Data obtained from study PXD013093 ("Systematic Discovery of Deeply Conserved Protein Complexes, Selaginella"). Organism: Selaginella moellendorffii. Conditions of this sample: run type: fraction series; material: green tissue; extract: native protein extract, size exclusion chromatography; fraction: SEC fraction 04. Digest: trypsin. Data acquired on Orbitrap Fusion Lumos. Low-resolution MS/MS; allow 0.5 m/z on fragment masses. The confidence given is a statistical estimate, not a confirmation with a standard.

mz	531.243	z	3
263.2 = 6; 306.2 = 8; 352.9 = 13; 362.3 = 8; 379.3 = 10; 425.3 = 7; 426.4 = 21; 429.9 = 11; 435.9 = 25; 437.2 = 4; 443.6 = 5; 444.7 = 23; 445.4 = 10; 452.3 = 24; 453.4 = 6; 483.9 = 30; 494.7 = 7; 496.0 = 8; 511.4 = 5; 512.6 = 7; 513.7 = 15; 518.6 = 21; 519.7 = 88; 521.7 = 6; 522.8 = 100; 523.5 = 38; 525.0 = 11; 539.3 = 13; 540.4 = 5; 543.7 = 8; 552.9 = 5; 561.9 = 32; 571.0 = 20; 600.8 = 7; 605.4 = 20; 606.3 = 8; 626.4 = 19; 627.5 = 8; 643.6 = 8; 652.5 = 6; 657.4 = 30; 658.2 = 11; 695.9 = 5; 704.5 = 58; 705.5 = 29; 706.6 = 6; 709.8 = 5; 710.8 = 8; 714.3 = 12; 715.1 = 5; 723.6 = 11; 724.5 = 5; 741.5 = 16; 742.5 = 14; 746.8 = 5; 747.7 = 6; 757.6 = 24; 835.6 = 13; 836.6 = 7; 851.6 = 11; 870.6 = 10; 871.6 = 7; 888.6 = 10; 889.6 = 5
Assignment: REDGFVFDSSYNR
Estimated probability: 99%
Modified residues: none
Molecular formula: C69H98N20O24
Monoisotopic mass: 1590.7063 Da
Matched intensity: 41%
Backbone bonds with an ion: 7 of 12
Source protein: peptidylprolyl isomerase (SELMODRAFT_48616, D8SUQ1)
Observed mass: 1590.707 Da
Order taken from the database: R1-F5, N12-R13
Fragment ions:
352.9: b6++
426.4: b7++
435.9: y7-H2O++
444.7: y7++
452.3: y3
453.4: y3 isotope
483.9: b8++
539.3: y4
540.4: y4 isotope
561.9: b10-H2O++
571.0: b10++
605.4: b5
606.3: b5 isotope
626.4: y5
627.5: y5 isotope
652.5: b11++
704.5: b6
705.5: b6 isotope
741.5: y6
851.6: b7
888.6: y7
889.6: y7 isotope